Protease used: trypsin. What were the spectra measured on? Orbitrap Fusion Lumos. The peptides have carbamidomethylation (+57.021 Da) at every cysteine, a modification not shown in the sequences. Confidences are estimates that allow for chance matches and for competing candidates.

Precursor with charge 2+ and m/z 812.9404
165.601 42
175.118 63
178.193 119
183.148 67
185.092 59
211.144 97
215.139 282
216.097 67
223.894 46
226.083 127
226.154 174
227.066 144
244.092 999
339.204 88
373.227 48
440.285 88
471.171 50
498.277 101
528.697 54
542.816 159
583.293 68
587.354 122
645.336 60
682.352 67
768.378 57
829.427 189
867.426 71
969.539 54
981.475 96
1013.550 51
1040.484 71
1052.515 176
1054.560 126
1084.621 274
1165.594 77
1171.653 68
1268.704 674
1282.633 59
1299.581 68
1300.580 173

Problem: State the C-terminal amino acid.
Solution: V, valine.

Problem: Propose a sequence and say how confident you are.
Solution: DQIPSPGLMVFPKPV (very high, 99%)

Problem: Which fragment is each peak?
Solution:
183.148 → internal IP-CO
185.092 → internal PS
211.144 → internal IP
215.139 → y(2)+
216.097 → a(2)+
226.083 → b(2)-H2O+
226.154 → internal PK
227.066 → b(2)-NH3+
244.092 → b(2)+
339.204 → internal QIP
440.285 → y(4)+
498.277 → internal PGLMV
542.816 → y(10)++
583.293 → internal PSPGLM
587.354 → y(5)+
1084.621 → y(10)+
1171.653 → y(11)+
1268.704 → y(12)+